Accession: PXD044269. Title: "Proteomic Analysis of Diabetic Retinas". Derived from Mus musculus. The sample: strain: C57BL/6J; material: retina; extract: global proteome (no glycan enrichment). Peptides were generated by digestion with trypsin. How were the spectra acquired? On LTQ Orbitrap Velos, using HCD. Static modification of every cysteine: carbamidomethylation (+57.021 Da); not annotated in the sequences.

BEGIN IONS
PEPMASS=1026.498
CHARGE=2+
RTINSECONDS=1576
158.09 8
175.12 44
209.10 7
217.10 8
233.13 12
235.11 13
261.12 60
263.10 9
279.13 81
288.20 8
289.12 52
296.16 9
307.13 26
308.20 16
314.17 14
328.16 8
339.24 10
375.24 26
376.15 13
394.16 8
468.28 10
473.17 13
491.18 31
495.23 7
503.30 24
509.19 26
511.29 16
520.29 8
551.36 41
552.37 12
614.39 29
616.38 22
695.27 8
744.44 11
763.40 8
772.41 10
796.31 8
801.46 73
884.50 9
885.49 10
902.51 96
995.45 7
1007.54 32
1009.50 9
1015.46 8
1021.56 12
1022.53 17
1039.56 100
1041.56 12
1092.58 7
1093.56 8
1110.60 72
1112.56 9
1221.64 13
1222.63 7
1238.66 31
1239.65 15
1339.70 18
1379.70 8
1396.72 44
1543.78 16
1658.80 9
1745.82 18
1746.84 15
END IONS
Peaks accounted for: 158.09 is y1-NH3, 175.12 is y1, 209.10 is internal-AH, 235.11 is internal-DF-CO, 263.10 is internal-DF, 279.13 is a2, 288.20 is y2, 289.12 is b2-H2O, 307.13 is b2, 375.24 is y3, 376.15 is b3-H2O, 394.16 is b3, 491.18 is b4-H2O, 503.30 is y4, 509.19 is b4, 511.29 is y9-H2O++, 520.29 is y9++, 616.38 is y5, 695.27 is b6-H2O, 744.44 is y6, 763.40 is y14-H2O++, 772.41 is y14++, 796.31 is b7-H2O, 801.46 is y7, 884.50 is y8-H2O, 885.49 is y8-NH3, 902.51 is y8, 1021.56 is y9-H2O, 1022.53 is y9-NH3, 1039.56 is y9, 1092.58 is y10-H2O, 1093.56 is y10-NH3, 1110.60 is y10, 1221.64 is y11-NH3, 1238.66 is y11, 1339.70 is y12, 1379.70 is y13-NH3, 1396.72 is y13, 1543.78 is y14, 1658.80 is y15
ID: [Acetyl]-TYSDFGTQAHTGQLQSIR (probable, 90%)
PTMs: acetylation on the N-terminus | Formula: C88H134N26O31 | Calculated monoisotopic mass: 2050.9708 Da | Protein: Beta-crystallin A2 (Cryba2, Q9JJV1) | Position in protein: 176-193 | Measured neutral mass: 2050.981 Da | Order taken from the database: T1-Y2